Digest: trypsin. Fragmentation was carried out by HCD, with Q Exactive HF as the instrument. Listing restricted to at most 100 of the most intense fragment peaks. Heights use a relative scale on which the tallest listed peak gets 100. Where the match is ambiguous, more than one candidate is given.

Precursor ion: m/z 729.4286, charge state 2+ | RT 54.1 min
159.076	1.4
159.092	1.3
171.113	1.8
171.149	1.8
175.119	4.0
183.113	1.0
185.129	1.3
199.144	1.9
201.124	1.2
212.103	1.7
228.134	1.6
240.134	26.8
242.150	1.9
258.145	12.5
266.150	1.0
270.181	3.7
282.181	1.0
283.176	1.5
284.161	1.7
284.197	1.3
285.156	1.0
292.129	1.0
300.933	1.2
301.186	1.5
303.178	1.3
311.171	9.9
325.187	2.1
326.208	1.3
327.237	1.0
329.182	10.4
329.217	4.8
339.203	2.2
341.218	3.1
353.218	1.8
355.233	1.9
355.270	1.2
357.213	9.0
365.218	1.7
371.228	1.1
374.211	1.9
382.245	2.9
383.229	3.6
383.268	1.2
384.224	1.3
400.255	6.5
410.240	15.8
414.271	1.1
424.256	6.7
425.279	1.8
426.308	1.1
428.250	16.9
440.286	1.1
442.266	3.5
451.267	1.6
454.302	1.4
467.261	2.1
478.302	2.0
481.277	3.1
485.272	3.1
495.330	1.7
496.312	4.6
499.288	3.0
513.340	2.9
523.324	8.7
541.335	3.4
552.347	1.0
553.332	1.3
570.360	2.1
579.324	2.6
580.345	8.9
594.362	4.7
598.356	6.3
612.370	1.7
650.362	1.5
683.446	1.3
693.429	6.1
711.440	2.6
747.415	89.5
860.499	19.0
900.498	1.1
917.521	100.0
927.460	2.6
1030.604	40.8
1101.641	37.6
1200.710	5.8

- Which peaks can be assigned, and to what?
  175.119 is y1 +R; 451.267 is y3 +YL; 579.324 is y5 +GA; 650.362 is y6 +A; 747.415 is y7 +P; 374.211 is y7^2; 860.499 is y8 +L; 917.521 is y9 +G; 1030.604 is y10 +I; 1101.641 is y11 +A; 1200.710 is y12 +V; 159.076 is b2 +GT; 258.145 is b3 +V; 357.213 is b4 +V; 428.250 is b5 +A; 541.335 is b6 +I; 598.356 is b7 +G; 711.440 is b8 +L; 900.498 is y9-NH3; 240.134 is b3-H2O; 339.203 is b4-H2O; 410.240 is b5-H2O; 523.324 is b6-H2O; 580.345 is b7-H2O; 693.429 is b8-H2O; 329.217 is a4; 400.255 is a5; 513.340 is a6; 570.360 is a7; 683.446 is a8; 171.113 is internal-VA; 171.149 is internal-VV-CO; 183.113 is internal-TV-H2O; 185.129 is internal-AI; 199.144 is internal-VV; 201.124 is internal-TV; 242.150 is internal-AIG; 270.181 is internal-VVA; 282.181 is internal-LPA; 284.197 is internal-VAI; 292.129 is internal-GAY; 341.218 is internal-VAIG; 355.233 is internal-AIGL; 371.228 is internal-TVVA; 383.268 is internal-VVAI

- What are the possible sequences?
  GTVVAIGLPAGAYLR
ID confidence: 99%
Runners-up: nothing close

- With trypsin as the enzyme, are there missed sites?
  No site was missed.

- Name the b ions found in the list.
  b2, b3, b4, b5, b6, b7 and b8.

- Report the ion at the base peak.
  Identity of m/z 917.521: y9 - the last 9 residues (GLPAGAYLR), charge 1+.